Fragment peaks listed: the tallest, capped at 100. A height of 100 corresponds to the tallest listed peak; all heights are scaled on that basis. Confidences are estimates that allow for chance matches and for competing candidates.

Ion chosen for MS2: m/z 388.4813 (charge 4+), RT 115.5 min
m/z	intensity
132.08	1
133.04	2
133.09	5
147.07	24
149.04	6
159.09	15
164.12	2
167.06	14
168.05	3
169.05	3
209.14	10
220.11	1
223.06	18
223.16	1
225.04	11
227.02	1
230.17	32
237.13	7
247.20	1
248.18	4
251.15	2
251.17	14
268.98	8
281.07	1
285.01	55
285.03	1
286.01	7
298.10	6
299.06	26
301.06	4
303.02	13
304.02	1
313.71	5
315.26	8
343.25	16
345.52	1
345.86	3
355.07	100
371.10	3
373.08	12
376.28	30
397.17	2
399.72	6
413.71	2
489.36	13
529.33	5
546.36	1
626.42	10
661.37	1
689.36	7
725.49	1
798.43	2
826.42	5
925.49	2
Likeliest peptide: [TMT6plex]-LWC[Carbamidomethyl]HVHLK[TMT6plex], probability 99%
Theoretical neutral mass: 1549.8957 Da
Matched intensity: 29%
Bonds covered: 7 of 7
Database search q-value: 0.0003
Species: Homo sapiens
Neutral mass: 1549.896 Da
Annotated peaks: 376.28: y1+, 489.36: y2+, 626.42: y3+, 313.71: y3++, 725.49: y4+, 343.25: b1+, 529.33: b2+, 689.36: b3+, 826.42: b4+, 413.71: b4++, 925.49: b5+, 315.26: a1+, 661.37: a3+, 798.43: a4+, 397.17: int C[Carbamidomethyl]HV, 133.04: imm. C(cam), 159.09: imm. W, 230.17: intact tag

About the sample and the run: Derived from Homo sapiens. Conditions of this sample: material: lung tissue; clinical group: never-smoker lung adenocarcinoma without EGFR or ALK alteration; extract: tryptic peptides, high-pH reversed-phase fraction, global proteome; fraction: 5. The proteins had been digested by trypsin. Run on Q Exactive, fragmented with HCD.